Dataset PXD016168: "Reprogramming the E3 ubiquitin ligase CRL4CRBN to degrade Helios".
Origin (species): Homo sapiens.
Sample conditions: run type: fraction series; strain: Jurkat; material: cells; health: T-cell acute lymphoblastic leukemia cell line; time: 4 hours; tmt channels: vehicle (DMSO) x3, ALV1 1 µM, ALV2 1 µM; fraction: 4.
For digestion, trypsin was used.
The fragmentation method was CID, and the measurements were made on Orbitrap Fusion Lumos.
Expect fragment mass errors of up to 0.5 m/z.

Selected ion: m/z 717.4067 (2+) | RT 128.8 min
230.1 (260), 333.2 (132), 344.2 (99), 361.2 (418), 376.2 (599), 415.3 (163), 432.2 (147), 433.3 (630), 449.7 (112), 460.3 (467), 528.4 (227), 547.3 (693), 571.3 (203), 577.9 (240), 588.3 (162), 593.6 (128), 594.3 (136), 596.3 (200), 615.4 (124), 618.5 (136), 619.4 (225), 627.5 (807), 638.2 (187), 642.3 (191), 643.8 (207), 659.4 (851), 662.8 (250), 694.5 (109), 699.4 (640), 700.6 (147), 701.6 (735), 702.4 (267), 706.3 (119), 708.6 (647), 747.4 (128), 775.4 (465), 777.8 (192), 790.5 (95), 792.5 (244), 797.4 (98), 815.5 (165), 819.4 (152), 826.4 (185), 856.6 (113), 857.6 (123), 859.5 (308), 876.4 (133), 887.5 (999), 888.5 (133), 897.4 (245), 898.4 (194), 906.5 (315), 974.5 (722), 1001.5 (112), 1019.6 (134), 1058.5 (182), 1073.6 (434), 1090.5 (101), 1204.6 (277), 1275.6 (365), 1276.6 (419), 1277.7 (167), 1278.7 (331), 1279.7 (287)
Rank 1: [TMT6plex]-MVSPMPWK[TMT6plex]
Conf.: very high, 99%
Theoretical neutral mass: 1432.7976 Da; Precursor mass error: +0.8 ppm; Matched intensity: 40%; Cleavages seen: 6 of 7; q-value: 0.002; Precursor neutral mass: 1432.799 Da
What each peak is: 887.5 = y5, 659.4 = y3, 974.5 = y6, 547.3 = b3, 708.6 = precursor-H2O²⁺, 376.2 = y1, 460.3 = b2, 775.4 = b5, 1073.6 = y7, 361.2 = b1, 642.3 = y3-NH3, 1058.5 = b7, 432.2 = a2, 888.5 = y5 iso1, 333.2 = a1, 747.4 = a5, 790.5 = y4